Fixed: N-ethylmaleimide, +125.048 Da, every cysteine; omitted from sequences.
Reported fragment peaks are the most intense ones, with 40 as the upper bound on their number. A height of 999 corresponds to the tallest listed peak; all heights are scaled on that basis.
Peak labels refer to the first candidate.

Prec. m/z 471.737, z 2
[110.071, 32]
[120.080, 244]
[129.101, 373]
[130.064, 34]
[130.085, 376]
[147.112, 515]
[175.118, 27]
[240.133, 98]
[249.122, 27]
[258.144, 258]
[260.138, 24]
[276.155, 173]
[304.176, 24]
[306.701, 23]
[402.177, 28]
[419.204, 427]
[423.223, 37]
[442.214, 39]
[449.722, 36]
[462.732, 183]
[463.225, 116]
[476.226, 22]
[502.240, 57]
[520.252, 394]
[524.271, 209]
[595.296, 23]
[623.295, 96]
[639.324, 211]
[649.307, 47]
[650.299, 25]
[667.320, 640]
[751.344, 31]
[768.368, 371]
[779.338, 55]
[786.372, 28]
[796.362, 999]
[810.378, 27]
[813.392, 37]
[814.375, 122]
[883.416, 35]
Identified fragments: y1 = 147.11; y2 = 276.16; y3 = 423.22; y4 = 524.27; y6 = 786.37; b2 = 304.18; b3 = 419.20; b4 = 520.25; b5 = 667.32; b6 = 796.36; y1-H2O = 129.10; y1-NH3 = 130.09; y2-H2O = 258.14; b3-NH3 = 402.18; b4-H2O = 502.24; b5-H2O = 649.31; b5-NH3 = 650.30; b6-NH3 = 779.34; a5 = 639.32; a6 = 768.37; p-H2O²⁺ = 462.73; p-NH3²⁺ = 463.23; TF internal = 249.12; imm. F = 120.08
Proposed peptides:
1. RFDTFEK | 99%
Mods: none; Formula: C43H63N11O13; Monoisotopic mass: 941.4607 Da; Intensity explained: 89%; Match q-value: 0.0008; Order not shown by the fragments: none

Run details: The study's record names Yarrowia lipolytica and Rhodotorula toruloides. Sample conditions: strain: IFO0880; material: cells; method: label-free data-dependent acquisition, Orbitrap Fusion Lumos. Digest: trypsin. Fragmentation mode: HCD.